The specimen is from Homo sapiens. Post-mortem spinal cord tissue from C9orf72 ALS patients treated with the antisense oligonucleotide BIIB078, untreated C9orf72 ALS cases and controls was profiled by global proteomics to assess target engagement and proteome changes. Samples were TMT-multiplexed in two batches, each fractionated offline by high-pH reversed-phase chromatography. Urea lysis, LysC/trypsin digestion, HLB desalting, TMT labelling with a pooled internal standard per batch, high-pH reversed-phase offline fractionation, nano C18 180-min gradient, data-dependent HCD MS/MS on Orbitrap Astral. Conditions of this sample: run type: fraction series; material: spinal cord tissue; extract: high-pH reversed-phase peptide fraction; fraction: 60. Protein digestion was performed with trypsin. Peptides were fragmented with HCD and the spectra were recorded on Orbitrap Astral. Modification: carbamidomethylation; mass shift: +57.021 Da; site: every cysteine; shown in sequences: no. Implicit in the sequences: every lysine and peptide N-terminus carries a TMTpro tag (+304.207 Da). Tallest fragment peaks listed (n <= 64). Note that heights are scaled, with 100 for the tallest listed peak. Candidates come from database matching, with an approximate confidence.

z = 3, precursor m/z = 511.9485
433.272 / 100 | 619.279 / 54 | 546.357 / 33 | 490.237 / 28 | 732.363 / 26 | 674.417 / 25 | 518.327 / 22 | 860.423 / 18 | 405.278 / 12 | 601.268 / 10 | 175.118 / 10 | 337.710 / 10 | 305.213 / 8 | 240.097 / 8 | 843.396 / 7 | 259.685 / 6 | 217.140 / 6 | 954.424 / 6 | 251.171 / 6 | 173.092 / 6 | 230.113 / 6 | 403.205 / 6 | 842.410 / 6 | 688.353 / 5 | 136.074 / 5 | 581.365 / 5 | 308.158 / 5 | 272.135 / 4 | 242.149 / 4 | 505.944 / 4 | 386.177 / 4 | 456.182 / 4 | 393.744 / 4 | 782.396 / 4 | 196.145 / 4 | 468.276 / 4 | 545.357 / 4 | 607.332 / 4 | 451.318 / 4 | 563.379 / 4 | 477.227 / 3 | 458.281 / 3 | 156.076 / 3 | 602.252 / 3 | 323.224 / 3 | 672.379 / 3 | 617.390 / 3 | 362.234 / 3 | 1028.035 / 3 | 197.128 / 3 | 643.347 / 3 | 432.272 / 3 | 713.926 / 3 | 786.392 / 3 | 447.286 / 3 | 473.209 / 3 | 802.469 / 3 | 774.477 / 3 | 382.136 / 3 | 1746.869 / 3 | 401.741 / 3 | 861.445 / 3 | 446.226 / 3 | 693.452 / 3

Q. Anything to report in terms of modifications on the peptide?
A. None.

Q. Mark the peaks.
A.
y1: 175.12
int. IQ: 242.15
y2-NH3: 272.14
tag ion: 305.21
y3-NH3: 386.18
y3: 403.21
a1: 405.28
b1: 433.27
y4-NH3: 473.21
y4: 490.24
precursor-H2O+++: 505.94
b2: 546.36
y5-H2O: 601.27
y5-NH3: 602.25
y5: 619.28
b3: 674.42
y6: 732.36
a4: 774.48
b4: 802.47
y7-H2O: 842.41
y7-NH3: 843.40
y7: 860.42

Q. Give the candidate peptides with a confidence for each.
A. QIQQLESNNR, secure, 99%

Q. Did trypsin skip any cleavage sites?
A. None.

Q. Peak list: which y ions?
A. y1, y3, y4, y5, y6 and y7.